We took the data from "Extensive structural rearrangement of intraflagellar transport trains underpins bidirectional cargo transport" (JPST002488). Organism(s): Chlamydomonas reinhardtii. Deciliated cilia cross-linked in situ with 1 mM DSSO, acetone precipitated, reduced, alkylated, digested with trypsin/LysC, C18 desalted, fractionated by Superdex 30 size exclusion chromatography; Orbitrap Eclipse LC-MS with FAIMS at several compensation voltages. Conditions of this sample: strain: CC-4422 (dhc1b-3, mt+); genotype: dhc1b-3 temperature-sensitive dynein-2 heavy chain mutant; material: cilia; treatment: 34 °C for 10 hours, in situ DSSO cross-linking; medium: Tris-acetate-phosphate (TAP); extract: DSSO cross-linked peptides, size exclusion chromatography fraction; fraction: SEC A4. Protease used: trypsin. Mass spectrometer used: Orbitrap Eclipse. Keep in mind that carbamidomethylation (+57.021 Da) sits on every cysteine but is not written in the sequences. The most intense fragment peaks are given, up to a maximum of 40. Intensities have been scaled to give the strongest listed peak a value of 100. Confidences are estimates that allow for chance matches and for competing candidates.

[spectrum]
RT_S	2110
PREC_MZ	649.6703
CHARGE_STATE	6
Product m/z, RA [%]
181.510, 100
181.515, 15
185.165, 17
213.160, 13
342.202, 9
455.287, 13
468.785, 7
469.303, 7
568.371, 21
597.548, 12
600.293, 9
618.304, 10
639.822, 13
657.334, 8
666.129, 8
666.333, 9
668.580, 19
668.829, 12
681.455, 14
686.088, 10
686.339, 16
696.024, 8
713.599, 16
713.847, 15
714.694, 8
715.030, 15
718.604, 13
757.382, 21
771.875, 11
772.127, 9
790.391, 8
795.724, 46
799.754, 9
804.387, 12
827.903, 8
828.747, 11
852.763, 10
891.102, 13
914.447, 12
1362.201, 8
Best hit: LVELLLQSGAQADAVDGAGGGHTPLHYALLSDRYDAAK, 90%
Chemical formula: C171H270N48O56
Mass error: +0.7 ppm
Share of listed intensity explained: 35%
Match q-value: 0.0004
Observed mass: 3891.978 Da
Order taken from the database: L1-V2, Q7-Q11, A12-A14, G17-A18, G19-K38
Peak labels:
795.72 y(23)^3
568.37 b(5)
757.38 y(22)^3
185.17 a(2)
715.03 y(20)^3 13C
681.46 b(6)
455.29 b(4)
213.16 b(2)
914.45 y(27)^3
828.75 y(24)^3
342.20 b(3)
714.69 y(20)^3
469.30 internal ELLL